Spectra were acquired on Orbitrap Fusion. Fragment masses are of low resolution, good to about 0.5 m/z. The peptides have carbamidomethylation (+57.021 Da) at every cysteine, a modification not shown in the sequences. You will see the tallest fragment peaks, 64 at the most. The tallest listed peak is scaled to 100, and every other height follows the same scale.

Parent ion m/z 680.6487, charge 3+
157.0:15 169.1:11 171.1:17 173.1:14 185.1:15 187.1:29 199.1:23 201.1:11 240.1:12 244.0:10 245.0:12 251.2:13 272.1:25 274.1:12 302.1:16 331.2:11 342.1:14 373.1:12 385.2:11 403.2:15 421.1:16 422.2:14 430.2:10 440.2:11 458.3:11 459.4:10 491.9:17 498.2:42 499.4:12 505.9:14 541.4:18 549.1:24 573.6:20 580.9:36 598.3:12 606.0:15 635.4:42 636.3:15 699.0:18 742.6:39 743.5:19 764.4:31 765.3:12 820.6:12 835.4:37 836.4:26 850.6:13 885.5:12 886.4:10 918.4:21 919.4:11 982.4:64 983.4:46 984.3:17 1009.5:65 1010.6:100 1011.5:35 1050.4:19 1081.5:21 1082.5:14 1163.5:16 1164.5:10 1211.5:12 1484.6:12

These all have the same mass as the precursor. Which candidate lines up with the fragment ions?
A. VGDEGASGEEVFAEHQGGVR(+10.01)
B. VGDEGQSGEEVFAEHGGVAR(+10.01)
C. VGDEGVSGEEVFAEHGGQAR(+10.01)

C, peptide VGDEGVSGEEVFAEHGGQAR(+10.01). The matched b and y ions number 9 for A, 6 for B and 16 for C.

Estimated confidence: 99%
Fragment annotation: 982.4: y9; 983.4: y9 M+1; 498.2: y5; 635.4: y6; 742.6: y14^2+; 835.4: y8; 764.4: y7; 272.1: b3; 1081.5: y10; 541.4: y10^2+; 699.0: y13^2+; 491.9: y9^2+; 636.3: y6 M+1; 606.0: y11^2+; 185.1: y1; 157.0: b2; 1082.5: y10 M+1; 373.1: a4; 499.4: y5 M+1; 820.6: y16^2+; 765.3: y7 M+1; 440.2: b5-H2O; 458.3: b5; 430.2: a5; 244.0: a3